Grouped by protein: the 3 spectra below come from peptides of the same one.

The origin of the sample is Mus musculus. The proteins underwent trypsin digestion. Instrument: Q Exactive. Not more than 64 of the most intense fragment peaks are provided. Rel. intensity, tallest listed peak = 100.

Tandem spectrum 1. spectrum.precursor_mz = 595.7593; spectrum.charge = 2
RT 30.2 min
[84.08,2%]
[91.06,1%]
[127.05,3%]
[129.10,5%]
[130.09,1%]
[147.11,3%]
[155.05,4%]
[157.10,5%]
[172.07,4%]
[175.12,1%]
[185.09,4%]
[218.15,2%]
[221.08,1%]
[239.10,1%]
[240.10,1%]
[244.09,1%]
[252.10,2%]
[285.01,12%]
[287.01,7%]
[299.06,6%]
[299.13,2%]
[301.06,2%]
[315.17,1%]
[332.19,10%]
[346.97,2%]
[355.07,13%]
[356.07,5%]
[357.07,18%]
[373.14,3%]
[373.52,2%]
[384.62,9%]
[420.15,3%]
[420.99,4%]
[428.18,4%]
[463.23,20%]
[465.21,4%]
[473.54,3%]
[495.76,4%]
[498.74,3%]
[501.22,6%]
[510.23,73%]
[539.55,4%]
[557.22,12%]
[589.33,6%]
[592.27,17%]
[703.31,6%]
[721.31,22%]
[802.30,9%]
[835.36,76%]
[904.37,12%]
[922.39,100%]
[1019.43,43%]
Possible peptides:
* GNPSNEEMNAK, 0.99
Annotation:
ion	m/z
Imm-K-NH3	84.08
y1-H2O	129.10
y1-NH3	130.09
y1	147.11
b2-NH3	155.05
int(PS-CO)	157.10
b2	172.07
int(PS)	185.09
y2	218.15
int(NE)	244.09
b3-NH3	252.10
int(NPS)	299.13
y3-NH3	315.17
y3	332.19
int(NEE)	373.14
int(PSNE)	428.18
y4	463.23
y9-H2O²⁺	501.22
y9²⁺	510.23
int(PSNEE)	557.22
y5	592.27
y6-H2O	703.31
y6	721.31
y7	835.36
y8-H2O	904.37
y8	922.39
y9	1019.43

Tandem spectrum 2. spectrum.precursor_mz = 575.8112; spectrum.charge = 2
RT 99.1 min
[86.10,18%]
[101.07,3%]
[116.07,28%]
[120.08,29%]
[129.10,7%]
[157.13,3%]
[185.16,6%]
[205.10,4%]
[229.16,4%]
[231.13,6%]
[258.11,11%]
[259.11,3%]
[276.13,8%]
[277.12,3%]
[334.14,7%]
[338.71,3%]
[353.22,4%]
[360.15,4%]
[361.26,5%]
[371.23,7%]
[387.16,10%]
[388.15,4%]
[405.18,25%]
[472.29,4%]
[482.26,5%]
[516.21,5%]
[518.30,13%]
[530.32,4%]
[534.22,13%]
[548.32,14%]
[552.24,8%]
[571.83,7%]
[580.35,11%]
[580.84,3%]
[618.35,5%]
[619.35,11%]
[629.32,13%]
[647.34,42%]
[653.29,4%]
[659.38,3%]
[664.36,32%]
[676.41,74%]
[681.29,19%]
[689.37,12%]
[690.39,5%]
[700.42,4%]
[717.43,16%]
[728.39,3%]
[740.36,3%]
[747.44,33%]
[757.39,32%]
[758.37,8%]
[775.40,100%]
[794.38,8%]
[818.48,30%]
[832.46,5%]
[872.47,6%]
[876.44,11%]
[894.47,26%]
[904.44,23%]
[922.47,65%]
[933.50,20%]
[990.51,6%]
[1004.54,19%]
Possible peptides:
* KIEFEQFLP, 0.99
Annotation:
ion	m/z
Imm-L/I	86.10
Imm-Q	101.07
y1	116.07
Imm-F	120.08
y2	229.16
b3-H2O	353.22
b3	371.23
int(FEQ)	405.18
b4	518.30
int(EFEQ)	534.22
a5	619.35
b5-H2O	629.32
b5	647.34
b6-H2O	757.39
b6-NH3	758.37
b6	775.40
a7	894.47
b7	922.47

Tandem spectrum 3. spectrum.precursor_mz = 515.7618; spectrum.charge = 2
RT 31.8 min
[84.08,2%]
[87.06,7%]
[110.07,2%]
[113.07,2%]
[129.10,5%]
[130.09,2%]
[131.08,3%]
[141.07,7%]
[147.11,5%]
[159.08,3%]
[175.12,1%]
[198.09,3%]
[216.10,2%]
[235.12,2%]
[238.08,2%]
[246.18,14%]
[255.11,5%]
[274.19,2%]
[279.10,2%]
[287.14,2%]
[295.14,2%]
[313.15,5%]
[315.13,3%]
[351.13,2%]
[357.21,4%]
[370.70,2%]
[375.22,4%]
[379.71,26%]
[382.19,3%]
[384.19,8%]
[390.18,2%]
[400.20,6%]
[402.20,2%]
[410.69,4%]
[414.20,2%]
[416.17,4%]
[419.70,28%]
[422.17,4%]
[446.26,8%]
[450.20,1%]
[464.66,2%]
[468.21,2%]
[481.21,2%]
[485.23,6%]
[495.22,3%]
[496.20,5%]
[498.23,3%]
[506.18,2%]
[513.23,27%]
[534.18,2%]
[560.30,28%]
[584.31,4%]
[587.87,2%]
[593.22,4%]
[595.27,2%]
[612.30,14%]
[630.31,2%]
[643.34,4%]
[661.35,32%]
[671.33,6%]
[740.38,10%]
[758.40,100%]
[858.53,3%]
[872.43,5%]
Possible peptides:
* GTNPTNAEVK, 0.99
Annotation:
ion	m/z
Imm-K-NH3	84.08
Imm-N	87.06
y1-H2O	129.10
y1-NH3	130.09
a2	131.08
b2-H2O	141.07
y1	147.11
b2	159.08
int(TN-H2O)	198.09
int(TN)	216.10
y2	246.18
b3-H2O	255.11
int(TNA)	287.14
int(TNP-H2O)	295.14
int(TNP)	313.15
int(NAE)	315.13
y3-H2O	357.21
y7-H2O²⁺	370.70
y3	375.22
y7²⁺	379.71
int(PTNA)	384.19
int(TNPT)	414.20
int(TNAE)	416.17
y4	446.26
int(PTNAE)	513.23
y5	560.30
int(PTNAEV)	612.30
y6-H2O	643.34
y6	661.35
y7	758.40

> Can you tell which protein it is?
Myosin light chain 1/3, skeletal muscle isoform (Myl1, P05977).

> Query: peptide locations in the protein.
GTNPTNAEVK (77-86), GNPSNEEMNAK (90-100), KIEFEQFLP (101-109).

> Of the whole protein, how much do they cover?
They cover 16% of the protein, 30 of its 188 residues.